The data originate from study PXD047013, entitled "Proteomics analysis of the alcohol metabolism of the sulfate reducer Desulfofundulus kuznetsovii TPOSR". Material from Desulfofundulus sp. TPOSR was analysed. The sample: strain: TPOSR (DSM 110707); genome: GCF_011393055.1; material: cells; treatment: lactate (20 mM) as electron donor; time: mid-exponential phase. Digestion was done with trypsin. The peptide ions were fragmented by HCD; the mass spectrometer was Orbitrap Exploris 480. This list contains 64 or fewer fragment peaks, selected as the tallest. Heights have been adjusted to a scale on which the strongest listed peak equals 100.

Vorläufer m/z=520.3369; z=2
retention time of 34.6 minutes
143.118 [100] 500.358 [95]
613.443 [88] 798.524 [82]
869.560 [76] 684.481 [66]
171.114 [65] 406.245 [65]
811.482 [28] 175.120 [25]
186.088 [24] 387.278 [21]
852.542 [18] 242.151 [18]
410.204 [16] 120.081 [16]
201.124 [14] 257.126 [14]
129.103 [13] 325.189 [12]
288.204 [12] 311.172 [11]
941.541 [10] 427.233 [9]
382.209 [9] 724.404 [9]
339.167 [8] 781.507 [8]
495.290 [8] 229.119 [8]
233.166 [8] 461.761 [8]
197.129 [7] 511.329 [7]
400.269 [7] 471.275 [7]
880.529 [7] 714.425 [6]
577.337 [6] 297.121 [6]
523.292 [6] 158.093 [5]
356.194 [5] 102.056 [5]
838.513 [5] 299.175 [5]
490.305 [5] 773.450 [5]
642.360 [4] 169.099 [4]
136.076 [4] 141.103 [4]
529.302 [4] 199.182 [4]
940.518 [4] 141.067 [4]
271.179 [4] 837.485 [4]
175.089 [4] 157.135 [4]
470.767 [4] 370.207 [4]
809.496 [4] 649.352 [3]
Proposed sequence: GLANAILVLR
Reliability: 99%
Modifications: none | Formula: C47H86N14O12 | Calculated monoisotopic mass: 1038.6550 Da | Precursor error: +4.1 ppm | Explained intensity: 69% | Backbone bonds with an ion: 8 of 9 | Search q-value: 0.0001 | Protein match: Copper amine oxidase N-terminal domain-containing protein (SAMN02745219_02176, A0A1M6I0Y8) | Protein positions: 393-402 | Precursor neutral mass: 1038.659 Da | Order taken from the database: G1-L2
Ions assigned:
143.118 [100][a2] 500.358 [95][y4]
613.443 [88][y5] 798.524 [82][y7]
869.560 [76][y8] 684.481 [66][y6]
171.114 [65][b2] 406.245 [65][none]
811.482 [28][none] 175.120 [25][y1]
186.088 [24][int AN] 387.278 [21][y3]
852.542 [18][y8-NH3] 242.151 [18][b3]
410.204 [16][b5-NH3] 120.081 [16][none]
201.124 [14][none] 257.126 [14][int ANA]
129.103 [13][none] 325.189 [12][none]
288.204 [12][y2] 311.172 [11][none]
941.541 [10][none] 427.233 [9][b5]
382.209 [9][none] 724.404 [9][none]
339.167 [8][b4-NH3] 781.507 [8][none]
495.290 [8][none] 229.119 [8][none]
233.166 [8][none] 461.761 [8][none]
197.129 [7][none] 511.329 [7][p-H2O++]
400.269 [7][none] 471.275 [7][none]
880.529 [7][none] 714.425 [6][none]
577.337 [6][none] 297.121 [6][none]
523.292 [6][b6-NH3] 158.093 [5][y1-NH3]
356.194 [5][b4] 102.056 [5][none]
838.513 [5][none] 299.175 [5][int LAN]
490.305 [5][none] 773.450 [5][none]
642.360 [4][none] 169.099 [4][none]
136.076 [4][none] 141.103 [4][none]
529.302 [4][none] 199.182 [4][none]
940.518 [4][none] 141.067 [4][none]
271.179 [4][y2-NH3] 837.485 [4][none]
175.089 [4][none] 157.135 [4][none]
470.767 [4][none] 370.207 [4][none]
809.496 [4][none] 649.352 [3][none]